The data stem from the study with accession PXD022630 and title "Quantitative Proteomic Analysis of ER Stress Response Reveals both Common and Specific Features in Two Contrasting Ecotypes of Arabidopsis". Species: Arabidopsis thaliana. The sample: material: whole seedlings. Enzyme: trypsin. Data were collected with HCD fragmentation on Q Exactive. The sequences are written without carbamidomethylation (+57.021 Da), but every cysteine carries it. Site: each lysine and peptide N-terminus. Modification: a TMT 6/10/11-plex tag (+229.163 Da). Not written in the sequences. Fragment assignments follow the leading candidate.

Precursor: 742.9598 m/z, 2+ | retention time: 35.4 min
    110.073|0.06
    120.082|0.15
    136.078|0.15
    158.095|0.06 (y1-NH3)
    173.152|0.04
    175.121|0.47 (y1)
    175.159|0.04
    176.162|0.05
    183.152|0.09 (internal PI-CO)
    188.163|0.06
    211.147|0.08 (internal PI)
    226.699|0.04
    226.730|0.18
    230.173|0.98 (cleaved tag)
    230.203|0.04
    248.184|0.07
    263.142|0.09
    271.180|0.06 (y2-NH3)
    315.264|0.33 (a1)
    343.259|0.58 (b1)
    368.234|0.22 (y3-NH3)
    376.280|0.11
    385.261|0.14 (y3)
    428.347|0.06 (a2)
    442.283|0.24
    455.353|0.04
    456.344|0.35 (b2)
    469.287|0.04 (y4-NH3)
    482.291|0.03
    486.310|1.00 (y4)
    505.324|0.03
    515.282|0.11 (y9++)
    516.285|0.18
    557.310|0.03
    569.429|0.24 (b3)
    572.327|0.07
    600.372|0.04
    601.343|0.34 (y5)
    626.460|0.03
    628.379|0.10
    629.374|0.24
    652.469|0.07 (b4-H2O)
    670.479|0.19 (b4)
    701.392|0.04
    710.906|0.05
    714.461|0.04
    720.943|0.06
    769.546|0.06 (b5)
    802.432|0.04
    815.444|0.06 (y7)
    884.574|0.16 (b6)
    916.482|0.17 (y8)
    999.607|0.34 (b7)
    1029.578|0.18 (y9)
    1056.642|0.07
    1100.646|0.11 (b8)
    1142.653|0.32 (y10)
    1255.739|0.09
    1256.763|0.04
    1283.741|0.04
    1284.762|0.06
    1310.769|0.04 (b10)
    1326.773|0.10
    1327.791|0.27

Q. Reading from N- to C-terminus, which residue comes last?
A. The residue is arginine (R).

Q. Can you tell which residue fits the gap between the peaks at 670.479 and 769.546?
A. The spacing comes out at 99.067. That corresponds to valine (V), residue mass 99.068.

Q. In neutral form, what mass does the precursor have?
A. The m/z less the proton mass (1.00728), all multiplied by 2, is 1483.905 Da.

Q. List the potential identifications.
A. IILTVDDTPIR (0.99)

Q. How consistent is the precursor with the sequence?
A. The computed m/z is 742.9479; the error is therefore +16.0 ppm.

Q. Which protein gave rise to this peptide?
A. Xyloglucan endotransglucosylase/hydrolase protein 24 (XTH24, P24806), residues 152 to 162.

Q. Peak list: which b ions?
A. b1, b2, b3, b4, b5, b6, b7, b8 and b10.